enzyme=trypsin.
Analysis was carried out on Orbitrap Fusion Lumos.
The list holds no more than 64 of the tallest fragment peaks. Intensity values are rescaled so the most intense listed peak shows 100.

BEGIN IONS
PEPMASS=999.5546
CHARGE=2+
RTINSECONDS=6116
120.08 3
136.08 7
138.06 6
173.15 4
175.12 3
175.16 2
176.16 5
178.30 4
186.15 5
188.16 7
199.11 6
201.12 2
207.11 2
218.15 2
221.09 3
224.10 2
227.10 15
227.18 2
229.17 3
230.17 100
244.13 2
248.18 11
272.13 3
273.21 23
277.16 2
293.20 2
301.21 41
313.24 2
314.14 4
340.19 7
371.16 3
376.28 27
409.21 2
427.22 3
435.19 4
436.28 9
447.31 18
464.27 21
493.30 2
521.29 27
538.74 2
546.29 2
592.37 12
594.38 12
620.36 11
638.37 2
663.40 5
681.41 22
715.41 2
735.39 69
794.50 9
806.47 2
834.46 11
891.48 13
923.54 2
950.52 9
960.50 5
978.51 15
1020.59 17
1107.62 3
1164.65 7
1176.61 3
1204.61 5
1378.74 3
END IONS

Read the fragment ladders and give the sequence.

The 2+ precursor ion, m/z 999.5546, has neutral mass 1997.095 Da.

y ions in order from the C-terminus, measured from water plus a proton (19.018):
y1 376.28: +357.26 = K(+229.16)
y2 447.31: +71.03 = A
y3 594.38: +147.07 = F
y4 681.41: +87.03 = S
y5 794.50: +113.09 = L/I
y6 923.54: +129.04 = E
y7 1020.59: +97.05 = P
y8 1107.62: +87.03 = S
y9 1164.65: +57.03 = G
y11 1378.74: +214.09 = possibly D + V
Mass difference, last y ion to MH+: 619.36 = a gap (residues unknown)

The b ions, taken from the N-terminus, build up from a proton (1.007):
b1 301.21: +300.20 = A with the terminal +229.16
b2 464.27: +163.06 = Y
b3 521.29: +57.02 = G
b4 620.36: +99.07 = V
b5 735.39: +115.03 = D
b6 834.46: +99.07 = V
b7 891.48: +57.02 = G
b8 978.51: +87.03 = S
b10 1204.61: +226.10 = possibly E + P

Spectrum assigned to (tmt)-AYGVDVGSPEISFAK(tmt) (calc. 1997.088 Da). Telling L from I takes more than these masses.

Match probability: 0.99
Peak assignments: imm(F) = 120.08, imm(Y) = 136.08, internal PE-CO = 199.11, internal IS = 201.12, internal YG = 221.09, internal PE = 227.10, intact tag = 230.17, internal VGS = 244.13, internal GVD = 272.13, a1 = 273.21, b1 = 301.21, internal SPE = 314.14, internal PEI = 340.19, internal GSPE = 371.16, y1 = 376.28, internal SPEI = 427.22, internal YGVD = 435.19, a2 = 436.28, y2 = 447.31, b2 = 464.27, a3 = 493.30, b3 = 521.29, a4 = 592.37, y3 = 594.38, b4 = 620.36, y4-H2O = 663.40, y4 = 681.41, b5 = 735.39, y5 = 794.50, a6 = 806.47, b6 = 834.46, b7 = 891.48, y6 = 923.54, a8 = 950.52, b8-H2O = 960.50, b8 = 978.51, y7 = 1020.59, y8 = 1107.62, y9 = 1164.65, a10 = 1176.61, b10 = 1204.61, y11 = 1378.74